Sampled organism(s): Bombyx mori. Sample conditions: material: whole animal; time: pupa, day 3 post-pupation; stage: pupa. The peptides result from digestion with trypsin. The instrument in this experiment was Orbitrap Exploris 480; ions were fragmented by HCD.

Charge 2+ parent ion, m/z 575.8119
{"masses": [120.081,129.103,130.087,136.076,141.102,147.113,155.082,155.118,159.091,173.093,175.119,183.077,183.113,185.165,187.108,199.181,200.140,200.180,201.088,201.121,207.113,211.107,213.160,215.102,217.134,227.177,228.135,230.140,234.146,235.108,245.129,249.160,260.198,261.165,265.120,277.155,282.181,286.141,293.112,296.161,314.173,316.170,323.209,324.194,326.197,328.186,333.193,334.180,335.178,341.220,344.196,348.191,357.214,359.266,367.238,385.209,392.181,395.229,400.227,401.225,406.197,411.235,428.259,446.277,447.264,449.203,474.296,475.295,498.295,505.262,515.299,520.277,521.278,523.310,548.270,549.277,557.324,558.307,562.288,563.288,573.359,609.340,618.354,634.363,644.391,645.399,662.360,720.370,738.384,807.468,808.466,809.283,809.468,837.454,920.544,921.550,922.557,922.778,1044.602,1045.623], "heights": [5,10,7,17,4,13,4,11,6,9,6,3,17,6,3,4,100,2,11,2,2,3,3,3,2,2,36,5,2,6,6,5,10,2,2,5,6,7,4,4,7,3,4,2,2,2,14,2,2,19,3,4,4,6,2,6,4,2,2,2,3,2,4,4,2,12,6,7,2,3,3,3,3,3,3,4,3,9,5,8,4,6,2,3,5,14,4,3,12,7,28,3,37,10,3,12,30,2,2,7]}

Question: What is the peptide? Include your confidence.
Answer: EALVEYLWK, almost certain, 99%

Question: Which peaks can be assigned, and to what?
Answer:
| m/z | ion |
|---|---|
| 147.113 | y1 |
| 333.193 | y2 |
| 446.277 | y3 |
| 609.340 | y4 |
| 738.384 | y5 |
| 837.454 | y6 |
| 201.088 | b2 |
| 314.173 | b3 |
| 129.103 | y1-H2O |
| 130.087 | y1-NH3 |
| 316.170 | y2-NH3 |
| 720.370 | y5-H2O |
| 183.077 | b2-H2O |
| 296.161 | b3-H2O |
| 395.229 | b4-H2O |
| 173.093 | a2 |
| 136.076 | immonium Y |
| 159.091 | immonium W |